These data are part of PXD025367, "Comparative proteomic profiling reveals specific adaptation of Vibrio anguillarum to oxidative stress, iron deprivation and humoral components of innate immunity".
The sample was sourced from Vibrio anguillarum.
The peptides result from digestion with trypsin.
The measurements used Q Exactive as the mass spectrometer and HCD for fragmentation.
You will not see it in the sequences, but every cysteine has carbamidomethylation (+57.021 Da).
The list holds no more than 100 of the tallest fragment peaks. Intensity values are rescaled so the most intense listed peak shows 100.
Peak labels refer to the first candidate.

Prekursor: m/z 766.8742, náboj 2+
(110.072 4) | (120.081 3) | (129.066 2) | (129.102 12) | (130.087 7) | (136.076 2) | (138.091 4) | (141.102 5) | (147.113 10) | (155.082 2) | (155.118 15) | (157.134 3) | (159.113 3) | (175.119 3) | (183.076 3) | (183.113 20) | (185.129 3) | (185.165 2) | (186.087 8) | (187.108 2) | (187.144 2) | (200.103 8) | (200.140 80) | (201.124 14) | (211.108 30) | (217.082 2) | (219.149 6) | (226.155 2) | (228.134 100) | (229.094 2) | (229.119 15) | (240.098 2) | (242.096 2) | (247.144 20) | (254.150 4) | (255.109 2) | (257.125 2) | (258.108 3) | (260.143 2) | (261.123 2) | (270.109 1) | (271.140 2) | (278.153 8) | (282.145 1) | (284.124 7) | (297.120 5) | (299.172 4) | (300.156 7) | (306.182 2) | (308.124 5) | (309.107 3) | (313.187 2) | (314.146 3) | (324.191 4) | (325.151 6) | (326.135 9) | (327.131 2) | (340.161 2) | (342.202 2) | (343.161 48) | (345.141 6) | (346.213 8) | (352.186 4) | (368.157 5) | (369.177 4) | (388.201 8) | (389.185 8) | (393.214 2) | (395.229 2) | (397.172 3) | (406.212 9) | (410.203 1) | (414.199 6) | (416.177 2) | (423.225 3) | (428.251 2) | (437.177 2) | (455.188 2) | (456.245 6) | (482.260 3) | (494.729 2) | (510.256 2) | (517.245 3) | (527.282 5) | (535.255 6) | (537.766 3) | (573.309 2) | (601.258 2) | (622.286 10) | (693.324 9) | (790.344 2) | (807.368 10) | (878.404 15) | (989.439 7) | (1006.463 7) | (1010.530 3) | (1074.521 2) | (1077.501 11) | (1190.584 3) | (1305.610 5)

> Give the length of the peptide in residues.
Residue count: 14.

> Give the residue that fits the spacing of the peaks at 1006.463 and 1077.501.
A difference of 71.038 is observed; it matches alanine (A), residue mass 71.037.

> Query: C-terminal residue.
Residue: lysine (K).

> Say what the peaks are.
y1 = 147.113, y2 = 278.153, y3 = 406.212, y4 = 535.255, y5 = 622.286, y6 = 693.324, y7 = 807.368, y8 = 878.404, y9 = 1006.463, y10 = 1077.501, y11 = 1190.584, y12 = 1305.610, b2 = 228.134, b3 = 343.161, b4 = 456.245, b5 = 527.282, y1-18 = 129.102, y1-17 = 130.087, y2-18 = 260.143, y2-17 = 261.123, y3-18 = 388.201, y3-17 = 389.185, y4-18 = 517.245, y7-17 = 790.344, y9-17 = 989.439, y9-18(2+) = 494.729, b2-17 = 211.108, b3-18 = 325.151, b3-17 = 326.135, b5-17 = 510.256, a2 = 200.140, a4 = 428.251, int. LA-28 = 157.134, int. LA = 185.129, int. AN = 186.087, int. AQ = 200.103, int. LD-28 = 201.124, int. SE = 217.082, int. LD = 229.119, int. EQ-18 = 240.098, int. ANA = 257.125, int. EQ = 258.108, int. AQA = 271.140, int. DLA = 300.156, int. LAQ = 313.187, int. QAN = 314.146, int. SEQ-18 = 327.131, int. LDL = 342.202, int. SEQ = 345.141, int. ASEQ = 416.177

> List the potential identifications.
NLDLAQANASEQMK - 0.99

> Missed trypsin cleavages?
None were missed.

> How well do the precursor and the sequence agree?
Theoretical m/z 766.8723; mass error +2.5 ppm.

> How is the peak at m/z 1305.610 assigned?
m/z 1305.610 is assigned as y12, that is, the last 12 residues (DLAQANASEQMK), charge 1+.

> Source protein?
ATP synthase subunit b (atpF, A0A191W7F2), residues 53 to 66.